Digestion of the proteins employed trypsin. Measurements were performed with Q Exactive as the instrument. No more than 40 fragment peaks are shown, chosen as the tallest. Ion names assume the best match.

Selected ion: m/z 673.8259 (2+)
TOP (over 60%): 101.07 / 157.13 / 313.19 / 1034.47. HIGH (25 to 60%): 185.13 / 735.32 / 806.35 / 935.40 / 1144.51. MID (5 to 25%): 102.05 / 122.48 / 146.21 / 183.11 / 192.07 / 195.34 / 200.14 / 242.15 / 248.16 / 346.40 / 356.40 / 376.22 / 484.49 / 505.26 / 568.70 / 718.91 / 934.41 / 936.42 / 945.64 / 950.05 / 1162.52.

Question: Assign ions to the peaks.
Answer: {"157.13": "a2", "313.19": "b3", "101.07": "imm. Q", "1034.47": "y9", "185.13": "b2", "935.40": "y8", "806.35": "y7", "1144.51": "y10-H2O", "735.32": "y6", "242.15": "int LQ", "1162.52": "y10", "248.16": "y2", "376.22": "y3", "505.26": "y4"}

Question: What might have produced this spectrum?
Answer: ALQVEADN[Deamidated]EQTK
Estimated confidence: highly likely
Close rivals: none

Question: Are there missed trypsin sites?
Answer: Zero.